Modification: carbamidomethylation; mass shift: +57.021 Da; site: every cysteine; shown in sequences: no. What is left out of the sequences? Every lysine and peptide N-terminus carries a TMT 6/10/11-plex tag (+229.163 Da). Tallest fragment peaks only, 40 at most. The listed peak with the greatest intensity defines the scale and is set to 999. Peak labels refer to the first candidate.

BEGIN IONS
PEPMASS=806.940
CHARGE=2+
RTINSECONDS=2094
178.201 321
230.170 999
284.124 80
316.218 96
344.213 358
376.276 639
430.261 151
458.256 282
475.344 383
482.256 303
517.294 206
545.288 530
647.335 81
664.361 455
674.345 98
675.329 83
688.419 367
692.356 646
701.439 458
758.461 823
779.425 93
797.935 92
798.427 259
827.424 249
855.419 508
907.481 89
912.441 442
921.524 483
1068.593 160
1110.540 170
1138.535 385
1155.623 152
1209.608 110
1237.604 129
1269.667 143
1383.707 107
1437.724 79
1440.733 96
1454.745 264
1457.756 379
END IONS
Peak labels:
376.276 y_1 +K
475.344 y_2 +V
701.439 y_4 +PE
758.461 y_5 +G
921.524 y_6 +Y
1068.593 y_7 +F
1155.623 y_8 +S
1269.667 y_9 +N
344.213 b_1 +N
458.256 b_2 +N
545.288 b_3 +S
692.356 b_4 +F
855.419 b_5 +Y
912.441 b_6 +G
1138.535 b_8 +PE
1237.604 b_9 +V
674.345 b_4-H2O
675.329 b_4-NH3
316.218 a_1
430.261 a_2
517.294 a_3
664.361 a_4
827.424 a_5
1110.540 a_8
1209.608 a_9
797.935 p-H2O²⁺
798.427 p-NH3²⁺
284.124 GPE internal
230.170 intact tag
Likeliest peptide: NNSFYGPEVK
Confidence in the match: 0.99
Alternative assignments: none close
Elemental formula: C68[13C]8H115N15[15N]2O21
Share of listed intensity explained: 81%
Observed mass: 1611.865 Da
Order not fixed by the main ion series: P7-E8

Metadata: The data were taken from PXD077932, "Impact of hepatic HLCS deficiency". Sampled organism(s): Mus musculus. Sample conditions: run type: fraction series; material: liver; genotype: Hlcs floxed; time: 24 h fasted; tmt mix: eGFP-injected control and iCre-injected Hlcs liver knockout; fraction: 2. Digest: trypsin. Fragmentation was carried out by HCD, with Orbitrap Fusion Lumos as the instrument.